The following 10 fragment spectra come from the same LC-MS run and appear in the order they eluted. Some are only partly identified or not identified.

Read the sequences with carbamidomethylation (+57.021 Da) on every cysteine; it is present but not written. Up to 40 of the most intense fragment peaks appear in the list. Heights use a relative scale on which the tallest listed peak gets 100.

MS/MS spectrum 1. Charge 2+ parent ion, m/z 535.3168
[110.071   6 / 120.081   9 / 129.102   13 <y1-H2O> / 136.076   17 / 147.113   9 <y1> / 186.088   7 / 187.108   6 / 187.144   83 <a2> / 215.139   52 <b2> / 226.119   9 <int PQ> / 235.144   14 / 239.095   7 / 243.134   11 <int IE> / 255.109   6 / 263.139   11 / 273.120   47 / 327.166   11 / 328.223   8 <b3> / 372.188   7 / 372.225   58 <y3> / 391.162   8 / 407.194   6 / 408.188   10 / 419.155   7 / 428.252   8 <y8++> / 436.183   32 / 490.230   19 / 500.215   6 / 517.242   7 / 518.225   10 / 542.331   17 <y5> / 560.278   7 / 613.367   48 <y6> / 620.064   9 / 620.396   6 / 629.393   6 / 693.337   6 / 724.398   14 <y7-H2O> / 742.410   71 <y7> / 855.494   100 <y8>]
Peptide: TLIEAGLPQK, probability 0.99
Mods: none
Error: +1.1 ppm
Measured neutral mass: 1068.619 Da

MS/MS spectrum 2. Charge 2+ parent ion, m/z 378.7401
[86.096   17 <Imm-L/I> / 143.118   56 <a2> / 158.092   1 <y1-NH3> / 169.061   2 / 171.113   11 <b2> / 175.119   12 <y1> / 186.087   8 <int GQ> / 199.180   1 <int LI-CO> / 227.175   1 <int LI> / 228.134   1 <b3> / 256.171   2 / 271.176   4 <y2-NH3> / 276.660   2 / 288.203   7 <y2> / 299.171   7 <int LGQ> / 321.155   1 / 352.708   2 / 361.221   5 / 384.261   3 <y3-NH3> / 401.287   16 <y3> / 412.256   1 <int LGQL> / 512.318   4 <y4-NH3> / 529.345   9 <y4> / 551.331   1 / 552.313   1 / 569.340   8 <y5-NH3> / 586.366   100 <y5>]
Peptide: GLGQLIR, probability 0.99
Mods: none
Error: +0.4 ppm
Measured neutral mass: 755.466 Da

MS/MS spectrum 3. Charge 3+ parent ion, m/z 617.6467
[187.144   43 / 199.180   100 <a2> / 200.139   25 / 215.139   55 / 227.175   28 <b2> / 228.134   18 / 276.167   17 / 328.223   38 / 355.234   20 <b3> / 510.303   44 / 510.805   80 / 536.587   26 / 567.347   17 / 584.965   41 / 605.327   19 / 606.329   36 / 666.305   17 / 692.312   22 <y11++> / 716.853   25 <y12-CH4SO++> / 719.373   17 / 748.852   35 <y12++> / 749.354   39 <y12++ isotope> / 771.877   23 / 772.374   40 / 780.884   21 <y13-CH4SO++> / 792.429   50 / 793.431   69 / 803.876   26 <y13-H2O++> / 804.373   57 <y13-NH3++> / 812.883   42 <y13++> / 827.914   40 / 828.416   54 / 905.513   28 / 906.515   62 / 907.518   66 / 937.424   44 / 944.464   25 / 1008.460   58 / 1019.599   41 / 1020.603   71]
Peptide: LIQLM(ox)EEIM(ox)AEKENK, probability 0.60
Measured neutral mass: 1849.918 Da

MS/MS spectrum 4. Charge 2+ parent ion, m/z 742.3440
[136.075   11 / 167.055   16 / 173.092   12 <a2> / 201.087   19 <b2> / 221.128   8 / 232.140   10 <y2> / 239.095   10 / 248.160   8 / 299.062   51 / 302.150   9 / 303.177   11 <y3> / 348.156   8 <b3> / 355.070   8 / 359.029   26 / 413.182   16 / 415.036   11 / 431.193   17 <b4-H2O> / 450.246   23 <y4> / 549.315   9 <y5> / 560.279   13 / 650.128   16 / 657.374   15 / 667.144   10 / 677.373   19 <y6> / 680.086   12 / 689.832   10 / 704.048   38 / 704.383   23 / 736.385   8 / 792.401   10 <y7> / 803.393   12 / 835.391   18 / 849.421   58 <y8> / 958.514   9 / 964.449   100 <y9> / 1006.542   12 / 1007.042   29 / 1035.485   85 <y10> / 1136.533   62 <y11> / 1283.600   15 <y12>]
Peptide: EAFTADGDQVFAGR, probability 0.99
Mods: none
Error: -0.3 ppm
Measured neutral mass: 1482.673 Da

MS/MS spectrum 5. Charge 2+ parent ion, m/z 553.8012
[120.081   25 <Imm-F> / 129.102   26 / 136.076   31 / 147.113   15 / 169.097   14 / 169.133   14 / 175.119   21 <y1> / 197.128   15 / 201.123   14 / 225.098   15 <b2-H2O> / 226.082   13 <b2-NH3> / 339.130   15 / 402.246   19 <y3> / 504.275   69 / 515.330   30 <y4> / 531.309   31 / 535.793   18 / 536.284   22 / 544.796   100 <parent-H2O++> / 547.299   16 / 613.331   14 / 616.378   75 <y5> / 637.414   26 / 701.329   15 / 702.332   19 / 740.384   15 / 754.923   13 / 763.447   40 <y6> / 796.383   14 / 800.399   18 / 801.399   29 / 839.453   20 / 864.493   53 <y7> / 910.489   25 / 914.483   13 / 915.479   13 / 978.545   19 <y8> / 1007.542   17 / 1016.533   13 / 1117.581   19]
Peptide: QNTFTLNLR, probability 0.99
Mods: none
Error: -0.1 ppm
Measured neutral mass: 1105.588 Da

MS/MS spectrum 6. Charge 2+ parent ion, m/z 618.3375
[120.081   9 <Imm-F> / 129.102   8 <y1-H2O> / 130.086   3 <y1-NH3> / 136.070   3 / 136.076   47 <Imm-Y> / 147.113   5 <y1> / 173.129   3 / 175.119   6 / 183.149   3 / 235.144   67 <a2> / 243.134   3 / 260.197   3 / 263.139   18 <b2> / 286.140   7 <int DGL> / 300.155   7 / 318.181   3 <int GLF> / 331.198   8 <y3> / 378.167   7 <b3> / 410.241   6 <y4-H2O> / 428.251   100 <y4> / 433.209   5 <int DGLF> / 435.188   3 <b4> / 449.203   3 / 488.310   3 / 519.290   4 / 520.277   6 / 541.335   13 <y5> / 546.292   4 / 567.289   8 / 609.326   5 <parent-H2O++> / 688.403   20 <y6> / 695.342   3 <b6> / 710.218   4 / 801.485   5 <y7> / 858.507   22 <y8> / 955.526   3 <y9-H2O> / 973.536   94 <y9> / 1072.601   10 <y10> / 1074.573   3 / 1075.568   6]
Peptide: YVDGLFLPPSK, probability 0.99
Mods: none
Error: +0.5 ppm
Measured neutral mass: 1234.660 Da

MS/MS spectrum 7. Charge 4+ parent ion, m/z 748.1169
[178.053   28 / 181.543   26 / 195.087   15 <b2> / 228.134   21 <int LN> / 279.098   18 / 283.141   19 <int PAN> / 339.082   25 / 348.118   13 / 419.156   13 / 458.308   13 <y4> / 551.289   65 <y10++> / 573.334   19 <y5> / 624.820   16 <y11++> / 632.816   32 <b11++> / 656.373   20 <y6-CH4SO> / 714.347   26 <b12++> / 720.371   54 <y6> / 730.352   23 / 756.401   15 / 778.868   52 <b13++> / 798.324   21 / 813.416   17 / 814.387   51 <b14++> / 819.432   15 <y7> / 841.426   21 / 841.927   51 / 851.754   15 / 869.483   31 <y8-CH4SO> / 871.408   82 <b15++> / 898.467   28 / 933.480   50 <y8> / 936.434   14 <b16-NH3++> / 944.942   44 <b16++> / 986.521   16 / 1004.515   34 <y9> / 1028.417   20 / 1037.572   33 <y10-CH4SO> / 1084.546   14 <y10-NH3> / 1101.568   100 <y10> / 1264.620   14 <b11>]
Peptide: GHNCPKPVLNFYEANFPANVM(ox)DVIAR, probability 0.99
Mods: oxidation on M21
Error: +0.3 ppm
Measured neutral mass: 2988.438 Da

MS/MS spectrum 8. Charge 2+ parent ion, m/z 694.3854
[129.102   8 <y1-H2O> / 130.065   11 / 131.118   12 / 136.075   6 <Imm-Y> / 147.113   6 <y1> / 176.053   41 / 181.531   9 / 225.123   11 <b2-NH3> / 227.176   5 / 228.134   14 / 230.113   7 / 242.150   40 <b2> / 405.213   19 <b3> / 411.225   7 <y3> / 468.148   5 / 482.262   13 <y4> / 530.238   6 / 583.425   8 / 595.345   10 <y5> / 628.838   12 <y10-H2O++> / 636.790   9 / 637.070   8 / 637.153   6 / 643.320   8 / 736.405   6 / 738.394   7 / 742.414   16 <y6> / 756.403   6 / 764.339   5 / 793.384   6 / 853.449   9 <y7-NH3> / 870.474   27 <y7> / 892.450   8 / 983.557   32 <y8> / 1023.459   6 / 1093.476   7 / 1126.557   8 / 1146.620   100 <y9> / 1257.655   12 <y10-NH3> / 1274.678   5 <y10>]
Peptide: IQYLQFLAYTK, probability 0.99
Mods: none
Error: +1.1 ppm
Measured neutral mass: 1386.756 Da

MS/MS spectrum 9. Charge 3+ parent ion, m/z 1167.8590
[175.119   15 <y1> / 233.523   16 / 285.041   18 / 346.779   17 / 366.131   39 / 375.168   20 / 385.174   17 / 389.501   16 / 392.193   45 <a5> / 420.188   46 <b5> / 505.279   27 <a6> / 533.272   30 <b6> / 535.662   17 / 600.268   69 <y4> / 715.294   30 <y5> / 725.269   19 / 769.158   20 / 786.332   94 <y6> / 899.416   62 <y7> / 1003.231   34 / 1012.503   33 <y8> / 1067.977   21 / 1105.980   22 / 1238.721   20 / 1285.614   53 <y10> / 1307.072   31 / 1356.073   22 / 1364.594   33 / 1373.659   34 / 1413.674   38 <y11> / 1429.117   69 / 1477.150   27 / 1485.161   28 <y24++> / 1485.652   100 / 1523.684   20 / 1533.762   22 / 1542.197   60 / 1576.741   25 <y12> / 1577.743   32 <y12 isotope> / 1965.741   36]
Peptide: AGAGYILEDFNEAQCNTAYQCLLIADQHCR, probability 0.90
Mods: only the fixed ones
Error: +0.1 ppm
Measured neutral mass: 3500.555 Da

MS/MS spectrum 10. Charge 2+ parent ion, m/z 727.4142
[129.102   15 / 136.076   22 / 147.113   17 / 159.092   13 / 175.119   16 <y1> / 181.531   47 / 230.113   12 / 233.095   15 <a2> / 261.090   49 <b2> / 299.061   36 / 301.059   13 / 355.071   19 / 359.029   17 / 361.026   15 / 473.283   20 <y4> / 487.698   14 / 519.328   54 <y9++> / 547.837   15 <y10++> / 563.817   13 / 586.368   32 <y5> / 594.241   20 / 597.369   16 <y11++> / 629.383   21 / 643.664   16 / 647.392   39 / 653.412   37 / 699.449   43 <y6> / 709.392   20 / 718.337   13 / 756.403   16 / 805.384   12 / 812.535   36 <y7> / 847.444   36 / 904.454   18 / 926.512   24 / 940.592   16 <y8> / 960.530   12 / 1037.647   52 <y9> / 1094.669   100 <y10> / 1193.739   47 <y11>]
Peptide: MEVGPQLLLQAVR, probability 0.99
Mods: none
Error: +1.1 ppm
Measured neutral mass: 1452.814 Da

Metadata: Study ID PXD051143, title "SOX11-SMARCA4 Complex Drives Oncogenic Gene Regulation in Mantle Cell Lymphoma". The sample derives from Homo sapiens. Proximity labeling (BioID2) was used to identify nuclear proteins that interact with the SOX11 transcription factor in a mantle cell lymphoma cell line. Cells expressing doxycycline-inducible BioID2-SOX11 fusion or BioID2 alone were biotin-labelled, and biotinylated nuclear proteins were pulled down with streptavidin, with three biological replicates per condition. Recorded for this sample: strain: JVM2; material: nuclear protein extract; genotype: BioID2 only (control); treatment: doxycycline 0.1 ug/mL and biotin 50 uM; time: 24 h; extract: streptavidin pull-down of biotinylated proteins. The proteins had been digested by trypsin. Instrument = Orbitrap Fusion Lumos; fragmentation = HCD.